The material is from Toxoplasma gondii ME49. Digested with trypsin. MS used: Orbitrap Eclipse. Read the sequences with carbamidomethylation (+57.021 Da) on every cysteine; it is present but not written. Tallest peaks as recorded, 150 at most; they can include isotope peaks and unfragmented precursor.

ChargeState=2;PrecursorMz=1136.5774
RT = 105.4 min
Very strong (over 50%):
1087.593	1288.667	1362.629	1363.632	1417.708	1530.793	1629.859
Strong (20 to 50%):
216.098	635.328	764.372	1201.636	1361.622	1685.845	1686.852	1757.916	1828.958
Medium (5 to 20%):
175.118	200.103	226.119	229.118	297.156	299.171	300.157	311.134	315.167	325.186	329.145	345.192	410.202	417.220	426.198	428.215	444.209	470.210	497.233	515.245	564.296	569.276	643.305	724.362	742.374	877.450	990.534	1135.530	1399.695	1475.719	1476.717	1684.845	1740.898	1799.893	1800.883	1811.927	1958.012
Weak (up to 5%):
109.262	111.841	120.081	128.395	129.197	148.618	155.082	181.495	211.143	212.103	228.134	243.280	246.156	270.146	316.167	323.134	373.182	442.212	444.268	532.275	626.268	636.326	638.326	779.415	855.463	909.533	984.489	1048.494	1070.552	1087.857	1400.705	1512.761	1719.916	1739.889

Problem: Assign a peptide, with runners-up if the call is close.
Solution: SQVEAQVLESNPLLEAFGNAR (confident)

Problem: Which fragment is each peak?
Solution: 120.081 imm(F), 175.118 y1, 200.103 int. AQ, 211.143 int. PL, 212.103 int. NP, 216.098 b2, 228.134 int. QV, 229.118 int. VE, 246.156 y2, 297.156 b3-H2O, 299.171 int. AQV, 300.157 int. VEA, 311.134 int. EAQ-H2O, 315.167 b3, 316.167 b3 M+1, 325.186 int. NPL, 329.145 int. EAQ, 417.220 y4, 426.198 b4-H2O, 428.215 int. QVEA, 444.209 b4, 497.233 b5-H2O, 515.245 b5, 564.296 y5, 635.328 y6, 636.326 y6 M+1, 643.305 b6, 724.362 b7-H2O, 742.374 b7, 764.372 y7, 855.463 b8, 877.450 y8, 984.489 b9, 990.534 y9, 1070.552 y10-NH3, 1087.593 y10, 1201.636 y11, 1288.667 y12, 1399.695 y13-H2O, 1400.705 y13-H2O M+1, 1417.708 y13, 1512.761 y14-H2O, 1530.793 y14, 1629.859 y15, 1739.889 y16-H2O, 1740.898 y16-NH3, 1757.916 y16, 1811.927 y17-NH3, 1828.958 y17, 1958.012 y18

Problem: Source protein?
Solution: Myosin F (TGME49_278870, A0A125YRU2), residues 231 to 251.

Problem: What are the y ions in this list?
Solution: y1, y2, y4, y5, y6, y7, y8, y9, y10, y11, y12, y13, y14, y15, y16, y17 and y18.